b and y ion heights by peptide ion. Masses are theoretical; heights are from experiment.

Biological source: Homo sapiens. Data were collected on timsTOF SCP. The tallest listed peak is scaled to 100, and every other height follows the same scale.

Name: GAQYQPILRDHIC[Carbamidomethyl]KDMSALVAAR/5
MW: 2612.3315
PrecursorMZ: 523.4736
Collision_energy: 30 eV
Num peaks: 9
246.156 52 y2
257.124 100 b3
317.193 54 y3
416.262 35 y4
514.288 28 b9^2+
529.346 24 y5
600.383 71 y6
818.455 59 y8
933.482 24 y9

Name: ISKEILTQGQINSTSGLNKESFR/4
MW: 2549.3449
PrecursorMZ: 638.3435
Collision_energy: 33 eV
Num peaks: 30
322.187 43 y2
329.218 43 b3
409.219 42 y3
447.246 50 y7^2+
458.261 51 b4
475.756 60 y8^2+
485.782 42 b9^2+
519.272 43 y9^2+
538.262 67 y4
549.811 28 b10^2+
569.796 35 y10^2+
571.345 40 b5
606.353 33 b11^2+
613.312 60 y11^2+
666.357 48 y5
670.334 100 y12^2+
684.429 14 b6
726.876 82 y13^2+
780.400 46 y6
785.477 6 b7
790.905 29 y14^2+
819.416 56 y15^2+
883.445 31 y16^2+
893.484 23 y7
913.535 30 b8
950.505 18 y8
990.511 55 y18^2+
1037.537 38 y9
1138.585 26 y10
1339.660 15 y12

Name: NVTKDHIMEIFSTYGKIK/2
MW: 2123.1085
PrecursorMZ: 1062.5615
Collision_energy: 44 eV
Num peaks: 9
388.292 65 y3
445.313 100 y4
558.288 73 b5
695.347 42 b6
709.424 48 y6
808.431 85 b7
939.472 17 b8
943.525 44 y8
1068.514 77 b9

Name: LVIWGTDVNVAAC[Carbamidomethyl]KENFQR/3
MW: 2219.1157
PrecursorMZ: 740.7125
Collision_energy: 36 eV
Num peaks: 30
213.160 50 b2
303.178 35 y2
326.244 50 b3
450.246 28 y3
491.232 64 y7^2+
512.323 16 b4
526.751 53 y8^2+
562.269 27 y9^2+
564.289 52 y4
569.345 28 b5
611.803 26 y10^2+
668.825 24 y11^2+
670.392 16 b6
693.331 29 y5
718.359 34 y12^2+
764.403 56 b14^2+
775.873 51 y13^2+
785.419 62 b7
821.426 14 y6
826.396 44 y14^2+
828.924 32 b15^2+
854.907 100 y15^2+
947.947 41 y16^2+
981.457 16 y7
998.531 14 b9
1004.489 6 y17^2+
1052.494 43 y8
1123.531 30 y9
1222.600 6 y10
1336.643 32 y11

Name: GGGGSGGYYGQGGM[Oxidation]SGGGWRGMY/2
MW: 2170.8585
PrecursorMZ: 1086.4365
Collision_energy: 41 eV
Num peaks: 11
430.168 17 b7
526.244 68 y4
593.231 100 b8
712.324 59 y5
756.295 85 b9
769.345 41 y6
813.316 19 b10
826.366 17 y7
883.388 76 y8
941.375 69 b11
1117.455 64 y10

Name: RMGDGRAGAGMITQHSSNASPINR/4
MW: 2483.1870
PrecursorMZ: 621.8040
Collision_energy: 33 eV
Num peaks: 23
288.149 44 b2
345.170 33 b3
401.193 53 b8^2+
402.246 19 y3
460.197 37 b4
465.222 43 b10^2+
473.241 25 y9^2+
499.299 64 y4
530.742 60 b11^2+
541.771 39 y10^2+
586.331 52 y5
587.284 100 b12^2+
637.808 42 b13^2+
656.324 49 y12^2+
657.368 45 y6
701.838 72 b14^2+
770.367 28 b15^2+
771.411 53 y7
842.415 31 y16^2+
858.443 52 y8
945.475 6 y9
984.495 6 y19^2+
1082.534 35 y10